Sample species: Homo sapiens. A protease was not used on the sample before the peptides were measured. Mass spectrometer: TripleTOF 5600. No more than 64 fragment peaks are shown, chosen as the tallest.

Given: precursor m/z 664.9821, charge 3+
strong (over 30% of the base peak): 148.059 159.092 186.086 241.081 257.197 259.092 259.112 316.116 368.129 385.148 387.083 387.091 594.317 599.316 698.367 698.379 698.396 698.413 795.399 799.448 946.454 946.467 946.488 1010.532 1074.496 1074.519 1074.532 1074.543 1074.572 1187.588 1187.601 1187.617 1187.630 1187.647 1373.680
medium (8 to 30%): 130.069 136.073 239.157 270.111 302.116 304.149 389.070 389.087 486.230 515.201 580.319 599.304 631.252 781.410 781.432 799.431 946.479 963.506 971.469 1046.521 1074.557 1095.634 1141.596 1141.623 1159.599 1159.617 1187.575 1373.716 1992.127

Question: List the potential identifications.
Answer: VDDRLVTM[Oxidation]QIWDTAGQE (prob. 99%)

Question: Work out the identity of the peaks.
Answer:
- y1, 148.059
- b4, 486.230
- b5, 599.316
- b6, 698.379
- b7, 799.431
- b8, 946.467
- b9, 1074.519
- b10, 1187.601
- b10(2+), 594.317
- b11, 1373.680
- b13(2+), 795.399
- y2-NH3, 259.092
- y3-NH3, 316.116
- b7-H2O, 781.410
- b9-CH4SO, 1010.532
- a9, 1046.521
- a10, 1159.617
- imm W, 159.092

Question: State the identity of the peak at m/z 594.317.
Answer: m/z 594.317 is b10(2+): the first 10 residues (VDDRLVTMQI), charge 2+.

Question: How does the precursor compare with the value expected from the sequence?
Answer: Theoretical m/z 664.9826; mass error -0.7 ppm.

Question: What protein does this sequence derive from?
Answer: Ras-related protein Rab-7a (RAB7A, P51149), residues 52 to 68.

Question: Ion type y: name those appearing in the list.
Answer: y1.